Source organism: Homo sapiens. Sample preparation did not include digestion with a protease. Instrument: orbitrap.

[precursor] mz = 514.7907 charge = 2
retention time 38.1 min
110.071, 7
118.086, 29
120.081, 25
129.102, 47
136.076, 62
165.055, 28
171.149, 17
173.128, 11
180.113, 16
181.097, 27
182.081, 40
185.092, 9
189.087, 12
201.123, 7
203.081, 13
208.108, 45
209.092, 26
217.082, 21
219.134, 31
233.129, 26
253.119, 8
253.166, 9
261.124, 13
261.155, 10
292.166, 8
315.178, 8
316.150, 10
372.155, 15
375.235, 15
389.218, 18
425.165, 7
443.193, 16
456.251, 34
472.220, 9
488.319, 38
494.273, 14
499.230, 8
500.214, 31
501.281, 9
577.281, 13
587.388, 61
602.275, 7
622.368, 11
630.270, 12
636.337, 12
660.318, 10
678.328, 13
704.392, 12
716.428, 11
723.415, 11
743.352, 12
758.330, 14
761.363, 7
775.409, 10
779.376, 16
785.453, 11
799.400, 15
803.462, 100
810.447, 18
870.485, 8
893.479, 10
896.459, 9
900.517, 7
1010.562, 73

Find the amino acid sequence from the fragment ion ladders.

The neutral mass of the precursor (m/z 514.7907, 2+) is 1027.567 Da.

y ladder, starting at 19.018 for water plus a proton, read from the C-terminus:
y1 118.086: +99.068 = V
y2 219.134: +101.048 = T
y3 375.235: +156.101 = R
y4 488.319: +113.084 = L/I
y5 587.388: +99.069 = V
y6 716.428: +129.040 = E
y7 803.462: +87.034 = S
y8 900.517: +97.055 = P
From: last y ion; to: whole peptide (MH+); difference: 128.06 = Q

Match: QPSEVLRTV, calculated mass 1027.566 Da. These steps cannot tell L from I.

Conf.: 0.99
What each peak is: 118.086 y1 | 219.134 y2 | 375.235 y3 | 488.319 y4 | 587.388 y5 | 716.428 y6 | 803.462 y7 | 900.517 y8 | 810.447 b7 | 456.251 b8 2+ | 201.123 y2-H2O | 785.453 y7-H2O | 208.108 b2-H2O | 209.092 b2-NH3 | 425.165 b4-NH3 | 636.337 b6-H2O | 893.479 b8-H2O | 316.150 int(SEV)